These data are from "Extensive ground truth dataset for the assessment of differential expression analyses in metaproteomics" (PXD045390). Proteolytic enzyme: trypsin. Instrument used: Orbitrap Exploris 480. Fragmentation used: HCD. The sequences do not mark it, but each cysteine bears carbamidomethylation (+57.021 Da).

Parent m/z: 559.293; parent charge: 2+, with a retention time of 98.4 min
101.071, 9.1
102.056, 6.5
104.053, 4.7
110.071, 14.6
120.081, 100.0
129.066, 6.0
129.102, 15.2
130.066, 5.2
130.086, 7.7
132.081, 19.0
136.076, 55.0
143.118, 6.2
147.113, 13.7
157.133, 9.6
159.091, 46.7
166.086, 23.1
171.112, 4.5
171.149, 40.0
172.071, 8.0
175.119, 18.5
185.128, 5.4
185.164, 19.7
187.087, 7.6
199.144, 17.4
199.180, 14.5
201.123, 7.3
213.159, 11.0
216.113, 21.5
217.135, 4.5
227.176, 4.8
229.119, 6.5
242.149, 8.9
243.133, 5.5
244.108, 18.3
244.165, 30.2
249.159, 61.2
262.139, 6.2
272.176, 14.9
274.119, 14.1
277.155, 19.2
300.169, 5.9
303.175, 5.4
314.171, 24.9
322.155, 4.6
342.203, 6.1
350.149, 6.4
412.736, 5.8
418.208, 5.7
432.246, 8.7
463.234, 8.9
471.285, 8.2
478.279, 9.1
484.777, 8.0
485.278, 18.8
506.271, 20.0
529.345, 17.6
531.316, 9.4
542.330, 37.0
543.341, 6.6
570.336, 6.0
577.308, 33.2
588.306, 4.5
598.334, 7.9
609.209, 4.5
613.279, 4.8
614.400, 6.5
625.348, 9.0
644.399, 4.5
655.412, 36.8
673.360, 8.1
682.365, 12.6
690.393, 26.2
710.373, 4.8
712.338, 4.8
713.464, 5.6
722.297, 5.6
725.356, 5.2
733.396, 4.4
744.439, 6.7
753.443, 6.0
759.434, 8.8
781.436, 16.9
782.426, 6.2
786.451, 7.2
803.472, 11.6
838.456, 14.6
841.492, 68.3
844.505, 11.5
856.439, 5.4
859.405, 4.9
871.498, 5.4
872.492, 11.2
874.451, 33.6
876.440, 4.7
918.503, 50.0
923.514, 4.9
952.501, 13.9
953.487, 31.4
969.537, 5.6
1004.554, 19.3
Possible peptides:
1. AGIVHFGVGNF (90%)
Mods: none
Monoisotopic mass: 1116.5716 Da
Matched intensity: 18%
Backbone bonds with an ion: 8 of 10
Cleavage: one end was not made by the enzyme
Order taken from the database: A1-G2, V4-H5
Peaks accounted for:
| m/z | ion |
|---|---|
| 101.07 | a2+ |
| 110.07 | Imm-H |
| 120.08 | Imm-F |
| 129.07 | b2+ |
| 166.09 | y1+ |
| 242.15 | b3+ |
| 418.21 | y4-H2O+ |
| 478.28 | b5+ |
| 625.35 | b6+ |
| 682.37 | b7+ |
| 753.44 | a8+ |
| 781.44 | b8+ |
| 838.46 | b9+ |
| 859.41 | y8-NH3+ |
| 876.44 | y8+ |
| 952.50 | b10+ |